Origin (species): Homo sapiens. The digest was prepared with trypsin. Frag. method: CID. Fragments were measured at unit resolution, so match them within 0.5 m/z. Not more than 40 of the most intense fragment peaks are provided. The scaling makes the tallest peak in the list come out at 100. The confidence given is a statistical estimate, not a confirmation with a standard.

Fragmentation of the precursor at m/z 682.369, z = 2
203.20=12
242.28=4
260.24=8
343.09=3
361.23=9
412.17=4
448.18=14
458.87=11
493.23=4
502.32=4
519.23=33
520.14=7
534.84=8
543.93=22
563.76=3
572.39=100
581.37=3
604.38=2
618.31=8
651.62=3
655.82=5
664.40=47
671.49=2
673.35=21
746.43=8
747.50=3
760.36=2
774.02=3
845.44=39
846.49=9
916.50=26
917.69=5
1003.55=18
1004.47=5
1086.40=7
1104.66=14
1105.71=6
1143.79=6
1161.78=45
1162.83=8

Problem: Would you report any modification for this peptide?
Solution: Yes, the peptide is modified: a TMT 6/10/11-plex tag on the N-terminus.

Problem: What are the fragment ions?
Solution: 1161.78 is b11 | 845.44 is b7 | 519.23 is y6 | 916.50 is b8 | 673.35 is p-18(2+) | 1003.55 is b9 | 448.18 is y5 | 1104.66 is b10 | 203.20 is y2 | 361.23 is y4 | 846.49 is b7 13C | 1162.83 is b11 13C | 618.31 is y7 | 260.24 is y3 | 746.43 is b6 | 520.14 is y6 13C | 1105.71 is b10 13C | 917.69 is b8 13C | 1004.47 is b9 13C | 747.50 is b6 13C | 343.09 is y4-18 | 671.49 is y8-18 | 604.38 is b4 | 760.36 is y9

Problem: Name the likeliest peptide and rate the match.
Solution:
1) (+229.16)-TTTAAAVASTGPS | very strong